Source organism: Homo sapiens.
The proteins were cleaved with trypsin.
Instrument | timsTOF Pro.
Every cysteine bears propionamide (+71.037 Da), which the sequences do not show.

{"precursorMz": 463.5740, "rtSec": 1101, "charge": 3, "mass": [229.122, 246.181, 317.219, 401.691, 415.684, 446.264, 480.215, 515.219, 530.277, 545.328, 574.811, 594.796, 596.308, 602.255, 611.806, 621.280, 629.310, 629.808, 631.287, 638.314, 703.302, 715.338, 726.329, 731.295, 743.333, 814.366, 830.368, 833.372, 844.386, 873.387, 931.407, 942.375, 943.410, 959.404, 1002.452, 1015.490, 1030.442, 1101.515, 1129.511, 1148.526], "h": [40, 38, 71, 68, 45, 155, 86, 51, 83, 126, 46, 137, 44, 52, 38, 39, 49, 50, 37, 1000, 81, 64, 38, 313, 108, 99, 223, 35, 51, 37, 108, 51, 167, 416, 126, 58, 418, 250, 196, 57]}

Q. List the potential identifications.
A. ISENRDEVEAVK - 99%

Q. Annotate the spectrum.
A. y11++ (638.314) | y4 (446.264) | y10++ (594.796) | y5 (545.328) | y9++ (530.277) | y3 (317.219) | b6 (715.338) | int(ENRD) (515.219) | b7 (844.386) | y11-NH3++ (629.808) | y11-H2O++ (629.310) | y2 (246.181)